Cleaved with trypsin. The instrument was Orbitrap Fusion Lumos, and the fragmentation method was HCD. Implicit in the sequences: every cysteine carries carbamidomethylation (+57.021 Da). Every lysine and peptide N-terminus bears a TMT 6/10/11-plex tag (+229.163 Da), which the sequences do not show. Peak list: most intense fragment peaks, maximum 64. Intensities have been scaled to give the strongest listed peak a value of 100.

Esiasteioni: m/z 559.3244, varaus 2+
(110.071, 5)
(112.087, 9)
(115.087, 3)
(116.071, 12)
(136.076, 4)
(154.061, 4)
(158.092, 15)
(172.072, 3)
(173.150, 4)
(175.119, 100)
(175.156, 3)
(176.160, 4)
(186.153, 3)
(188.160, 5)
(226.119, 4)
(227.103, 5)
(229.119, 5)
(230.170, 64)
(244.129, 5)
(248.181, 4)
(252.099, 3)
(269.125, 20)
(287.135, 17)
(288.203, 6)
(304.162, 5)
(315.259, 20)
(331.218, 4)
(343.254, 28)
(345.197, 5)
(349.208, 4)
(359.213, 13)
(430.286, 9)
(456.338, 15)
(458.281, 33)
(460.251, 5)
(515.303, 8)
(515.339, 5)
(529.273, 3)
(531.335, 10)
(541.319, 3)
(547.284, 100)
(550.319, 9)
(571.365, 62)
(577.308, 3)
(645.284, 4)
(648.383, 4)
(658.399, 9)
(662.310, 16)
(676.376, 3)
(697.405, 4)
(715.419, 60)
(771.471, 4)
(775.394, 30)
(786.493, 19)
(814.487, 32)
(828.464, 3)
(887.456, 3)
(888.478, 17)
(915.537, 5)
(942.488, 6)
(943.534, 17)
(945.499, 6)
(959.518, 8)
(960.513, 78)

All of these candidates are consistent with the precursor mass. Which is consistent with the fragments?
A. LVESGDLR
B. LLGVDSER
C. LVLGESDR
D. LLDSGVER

D; LLDSGVER. Count the b and y ions that match: 10 for A, 8 for B, 4 for C and 13 for D.

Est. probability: 99%
Annotation:
y1	175.119
y2	304.162
y4	460.251
y5	547.284
y6	662.310
y7	775.394
b1	343.254
b2	456.338
b3	571.365
b4	658.399
b5	715.419
b6	814.487
b7	943.534
y1-NH3	158.092
y2-NH3	287.135
y5-H2O	529.273
y6-NH3	645.284
b5-H2O	697.405
a1	315.259
a6	786.493
a7	915.537
p-H2O++	550.319
SGV-H2O internal	226.119
LD internal	229.119
SGV internal	244.129
R-NH3 immonium	112.087
whole tag	230.170